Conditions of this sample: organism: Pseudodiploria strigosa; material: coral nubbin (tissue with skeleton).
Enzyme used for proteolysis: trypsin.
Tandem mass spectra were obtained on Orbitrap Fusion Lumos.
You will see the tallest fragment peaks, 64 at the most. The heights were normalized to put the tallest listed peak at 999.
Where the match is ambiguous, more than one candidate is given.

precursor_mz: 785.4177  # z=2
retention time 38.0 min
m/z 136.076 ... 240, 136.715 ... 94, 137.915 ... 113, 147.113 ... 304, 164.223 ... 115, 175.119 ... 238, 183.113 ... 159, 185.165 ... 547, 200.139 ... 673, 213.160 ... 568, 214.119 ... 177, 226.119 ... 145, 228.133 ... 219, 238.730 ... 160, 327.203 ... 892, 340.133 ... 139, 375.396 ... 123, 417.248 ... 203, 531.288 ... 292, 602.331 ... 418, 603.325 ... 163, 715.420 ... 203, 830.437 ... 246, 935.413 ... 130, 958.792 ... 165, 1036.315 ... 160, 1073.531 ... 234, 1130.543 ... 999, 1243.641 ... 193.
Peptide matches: {"LVNIGNEDIANGNVK": "very high"}
PTMs: none | Formula: C66H112N20O24 | Bonds covered: 10 of 14 | Order not fixed by the main ion series: L1-V2, N6-E7, G12-V14
Peaks accounted for:
  147.113 y1
  417.248 y4
  531.288 y5
  602.331 y6
  715.420 y7
  830.437 y8
  1073.531 y10
  1130.543 y11
  1243.641 y12
  213.160 b2
  327.203 b3
  185.165 a2
  200.139 NI-CO internal
  214.119 VN internal
  228.133 NI internal